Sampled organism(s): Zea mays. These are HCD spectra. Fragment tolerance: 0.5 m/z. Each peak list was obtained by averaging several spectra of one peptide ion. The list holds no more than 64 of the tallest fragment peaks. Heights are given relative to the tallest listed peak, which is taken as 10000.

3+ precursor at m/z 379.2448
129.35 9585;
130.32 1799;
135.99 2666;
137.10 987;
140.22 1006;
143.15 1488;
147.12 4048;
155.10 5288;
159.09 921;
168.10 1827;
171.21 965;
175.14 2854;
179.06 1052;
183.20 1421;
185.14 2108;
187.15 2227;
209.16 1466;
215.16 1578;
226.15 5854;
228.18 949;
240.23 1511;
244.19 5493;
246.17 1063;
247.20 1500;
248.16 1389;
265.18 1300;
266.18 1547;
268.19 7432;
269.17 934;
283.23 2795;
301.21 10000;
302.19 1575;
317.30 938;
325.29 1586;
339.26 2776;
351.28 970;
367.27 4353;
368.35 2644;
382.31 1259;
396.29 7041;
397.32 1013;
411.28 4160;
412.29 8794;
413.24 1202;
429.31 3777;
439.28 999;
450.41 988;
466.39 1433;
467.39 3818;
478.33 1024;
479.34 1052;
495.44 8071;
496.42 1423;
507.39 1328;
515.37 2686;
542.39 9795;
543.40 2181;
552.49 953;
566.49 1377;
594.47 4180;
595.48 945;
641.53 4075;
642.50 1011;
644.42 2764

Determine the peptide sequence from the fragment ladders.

Since the precursor at m/z 379.2448 has charge 3+, its neutral mass is 1134.713 Da.

Beginning at water plus a proton (19.018), read the y ions from the C-terminus:
y1 147.12: +128.10 = K/Q
y2 244.19: +97.07 = P
y3 301.21: +57.02 = G
y4 429.31: +128.10 = K/Q
y5 542.39: +113.08 = L/I
y6 641.53: +99.14 = V
Difference between MH+ and the last y ion: 494.19 = unidentified residues

b series | from N-terminus | start H+ (1.007):
b(n) 283.23: +282.22 = unidentified residues
b(n) 396.29: +113.06 = L/I
b(n) 594.47: +198.18 = a gap that fits P + T, or V + V (order open)

Joining the ladders at b 396.29 and y 641.53: 98.91 = V

Together the steps give <gap 282.22>LVVL(K/Q)GP(K/Q), with each open stretch written as its mass. L is written for L/I.

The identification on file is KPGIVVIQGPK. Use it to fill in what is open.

Gap 282.22 -> KPG (282.169)
Its calculated mass is 1134.712 Da, and the precursor gives 1134.713.

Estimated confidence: secure
Fragment annotation: 147.12 -> y1 | 244.19 -> y2 | 301.21 -> y3 | 429.31 -> y4 | 542.39 -> y5 | 641.53 -> y6 | 283.23 -> b3 | 396.29 -> b4 | 594.47 -> b6 | 411.28 -> y4-H2O | 209.16 -> b2-NH3 | 265.18 -> b3-H2O | 266.18 -> b3-NH3 | 226.15 -> b2 or y2-H2O | 495.44 -> b10 2+ or b5 | 397.32 -> b4 iso1 | 543.40 -> y5 iso1 | 595.48 -> b6 iso1 | 642.50 -> y6 iso1